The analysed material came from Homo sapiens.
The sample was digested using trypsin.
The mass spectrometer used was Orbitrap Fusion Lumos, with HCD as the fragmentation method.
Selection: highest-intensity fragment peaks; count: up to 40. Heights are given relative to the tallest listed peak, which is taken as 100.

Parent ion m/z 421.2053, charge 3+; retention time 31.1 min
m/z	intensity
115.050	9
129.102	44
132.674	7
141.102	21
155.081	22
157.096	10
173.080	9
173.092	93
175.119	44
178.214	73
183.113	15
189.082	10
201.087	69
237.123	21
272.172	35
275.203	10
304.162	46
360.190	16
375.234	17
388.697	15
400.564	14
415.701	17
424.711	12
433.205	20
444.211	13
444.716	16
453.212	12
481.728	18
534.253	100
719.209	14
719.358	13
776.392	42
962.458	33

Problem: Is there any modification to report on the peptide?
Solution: Yes, the peptide bears a diglycine remnant of ubiquitin on K6.

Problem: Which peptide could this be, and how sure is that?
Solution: AEVGEK(gg)TEER
Match confidence: 99%

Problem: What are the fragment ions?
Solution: 175.119 (y_1) | 304.162 (y_2) | 433.205 (y_3) | 534.253 (y_4) | 776.392 (y_5) | 388.697 (y_5^2+) | 453.212 (y_6^2+) | 962.458 (y_7) | 481.728 (y_7^2+) | 201.087 (b_2) | 444.211 (y_6-18^2+) | 173.092 (a_2) | 129.102 (internal VG-28) | 157.096 (internal VG)

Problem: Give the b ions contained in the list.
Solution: b2.

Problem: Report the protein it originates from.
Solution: Lamina-associated polypeptide 2, isoforms beta/gamma (TMPO, P42167), residues 329 to 338.

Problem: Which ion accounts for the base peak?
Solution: Peak m/z 534.253 -> y_4: the last 4 residues (TEER), charge 1+.

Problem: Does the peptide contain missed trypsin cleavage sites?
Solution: No missed cleavages.